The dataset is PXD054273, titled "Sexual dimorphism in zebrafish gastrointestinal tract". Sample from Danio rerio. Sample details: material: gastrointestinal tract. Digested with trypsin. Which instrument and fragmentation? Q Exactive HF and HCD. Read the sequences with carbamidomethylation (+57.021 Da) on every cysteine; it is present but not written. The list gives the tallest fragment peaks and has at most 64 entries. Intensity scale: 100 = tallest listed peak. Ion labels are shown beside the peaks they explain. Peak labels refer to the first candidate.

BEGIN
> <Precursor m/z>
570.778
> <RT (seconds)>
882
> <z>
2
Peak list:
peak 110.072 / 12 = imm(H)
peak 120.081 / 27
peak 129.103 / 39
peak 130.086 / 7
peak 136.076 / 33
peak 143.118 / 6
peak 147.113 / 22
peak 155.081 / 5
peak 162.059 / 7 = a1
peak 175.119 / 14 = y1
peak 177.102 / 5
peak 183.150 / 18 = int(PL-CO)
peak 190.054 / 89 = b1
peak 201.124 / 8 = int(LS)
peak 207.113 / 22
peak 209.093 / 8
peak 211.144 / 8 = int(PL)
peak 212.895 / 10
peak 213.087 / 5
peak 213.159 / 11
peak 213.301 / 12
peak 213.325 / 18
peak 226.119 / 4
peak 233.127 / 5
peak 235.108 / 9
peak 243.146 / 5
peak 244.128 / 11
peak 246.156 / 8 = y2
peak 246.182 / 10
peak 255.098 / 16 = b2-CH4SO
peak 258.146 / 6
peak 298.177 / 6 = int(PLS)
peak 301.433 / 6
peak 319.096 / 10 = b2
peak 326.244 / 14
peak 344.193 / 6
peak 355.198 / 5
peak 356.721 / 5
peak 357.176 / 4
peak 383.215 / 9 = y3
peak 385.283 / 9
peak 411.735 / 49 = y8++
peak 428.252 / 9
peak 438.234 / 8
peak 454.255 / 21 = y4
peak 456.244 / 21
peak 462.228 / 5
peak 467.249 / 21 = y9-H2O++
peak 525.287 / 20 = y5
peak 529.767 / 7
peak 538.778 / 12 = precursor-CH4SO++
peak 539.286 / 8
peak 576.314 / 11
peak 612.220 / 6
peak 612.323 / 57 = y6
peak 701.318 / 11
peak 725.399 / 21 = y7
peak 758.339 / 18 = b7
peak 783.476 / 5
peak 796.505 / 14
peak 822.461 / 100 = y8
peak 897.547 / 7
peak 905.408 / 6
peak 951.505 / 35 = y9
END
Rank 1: [Acetyl]-M[Oxidation]EPLSAAHAR, probability 99%
Molecular formula: C47H77N15O16S
Intensity explained: 56%
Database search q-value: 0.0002
From protein: Serpin B6 (serpinb1l3, Q7T309)
Position in protein: 1-10
Order not fixed by the main ion series: none